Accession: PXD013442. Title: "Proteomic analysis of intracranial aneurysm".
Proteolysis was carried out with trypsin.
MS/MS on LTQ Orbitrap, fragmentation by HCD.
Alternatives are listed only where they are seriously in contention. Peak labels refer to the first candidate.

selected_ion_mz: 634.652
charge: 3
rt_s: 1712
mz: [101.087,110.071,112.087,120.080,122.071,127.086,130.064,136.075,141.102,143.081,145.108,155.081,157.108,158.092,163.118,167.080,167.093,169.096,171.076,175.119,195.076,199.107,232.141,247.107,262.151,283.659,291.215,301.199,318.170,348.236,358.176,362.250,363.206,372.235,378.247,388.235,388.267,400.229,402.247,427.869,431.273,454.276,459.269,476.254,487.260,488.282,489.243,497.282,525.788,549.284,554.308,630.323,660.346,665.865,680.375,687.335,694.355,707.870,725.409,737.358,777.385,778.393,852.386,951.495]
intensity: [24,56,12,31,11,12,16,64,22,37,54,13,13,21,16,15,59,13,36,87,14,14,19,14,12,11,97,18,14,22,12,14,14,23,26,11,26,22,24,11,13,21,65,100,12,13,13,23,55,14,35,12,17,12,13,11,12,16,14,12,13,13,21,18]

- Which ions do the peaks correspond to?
  112.09 = imm. R-NH3; 136.08 = imm. Y; 145.11 = whole tag; 157.11 = y1-H2O; 158.09 = y1-NH3; 175.12 = y1; 232.14 = b1; 363.21 = y4 2+; 431.27 = a3; 459.27 = b3; 476.25 = y6 2+; 525.79 = y7 2+; 725.41 = y4; 737.36 = b5; 777.39 = internal PEYK[+144.1021]D; 852.39 = b6; 951.50 = y6

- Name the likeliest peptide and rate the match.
  [+144.1021]-SVQYDDVPEYK[+144.1021]DR
ID confidence: 0.99

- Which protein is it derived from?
  CD166 antigen (ALCAM, Q13740), residues 77 to 89.

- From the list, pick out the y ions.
  y1, y4, y6 and y7.